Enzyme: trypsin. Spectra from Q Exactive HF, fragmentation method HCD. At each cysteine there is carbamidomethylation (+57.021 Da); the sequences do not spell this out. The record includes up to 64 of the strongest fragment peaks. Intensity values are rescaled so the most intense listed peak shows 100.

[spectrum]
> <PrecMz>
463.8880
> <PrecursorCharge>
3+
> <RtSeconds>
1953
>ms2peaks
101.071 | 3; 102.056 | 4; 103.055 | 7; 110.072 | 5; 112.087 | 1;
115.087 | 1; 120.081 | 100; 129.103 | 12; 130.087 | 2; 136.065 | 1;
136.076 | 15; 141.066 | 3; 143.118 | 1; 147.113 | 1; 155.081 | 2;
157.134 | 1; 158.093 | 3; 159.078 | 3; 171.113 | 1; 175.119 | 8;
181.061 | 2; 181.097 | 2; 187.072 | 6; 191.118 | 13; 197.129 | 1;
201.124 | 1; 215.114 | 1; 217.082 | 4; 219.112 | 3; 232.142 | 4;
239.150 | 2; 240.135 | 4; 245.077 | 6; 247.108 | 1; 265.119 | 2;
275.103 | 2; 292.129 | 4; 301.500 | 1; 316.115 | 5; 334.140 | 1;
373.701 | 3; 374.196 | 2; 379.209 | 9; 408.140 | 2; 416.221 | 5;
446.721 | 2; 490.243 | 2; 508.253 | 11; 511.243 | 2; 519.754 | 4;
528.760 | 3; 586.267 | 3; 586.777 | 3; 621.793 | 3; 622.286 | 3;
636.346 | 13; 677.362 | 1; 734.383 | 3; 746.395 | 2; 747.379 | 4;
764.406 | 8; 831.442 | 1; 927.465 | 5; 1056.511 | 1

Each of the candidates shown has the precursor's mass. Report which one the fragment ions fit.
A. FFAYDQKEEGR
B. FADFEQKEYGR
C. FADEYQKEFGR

Option C. b and y ions matched: 4 for A, 8 for B and 13 for C.

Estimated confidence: firm, 99%
Peak assignments:
- 120.081: immonium F
- 136.076: immonium Y
- 636.346: y5
- 191.118: a2
- 508.253: y4
- 379.209: y3
- 175.119: y1
- 764.406: y6
- 245.077: int DE
- 187.072: int AD
- 927.465: y7
- 316.115: int ADE
- 232.142: y2
- 292.129: int YQ
- 519.754: y8-H2O++
- 217.082: int DE-CO
- 747.379: y6-NH3
- 102.056: immonium E
- 586.267: y9++
- 621.793: y10++
- 219.112: b2
- 528.760: y8++
- 159.078: int AD-CO
- 373.701: y6-H2O++
- 101.071: immonium Q
- 158.093: y1-NH3
- 374.196: y6-NH3++
- 490.243: y4-H2O
- 408.140: int DEY
- 746.395: y6-H2O
- 1056.511: y8
- 112.087: immonium R-NH3
- 215.114: y2-NH3
- 334.140: b3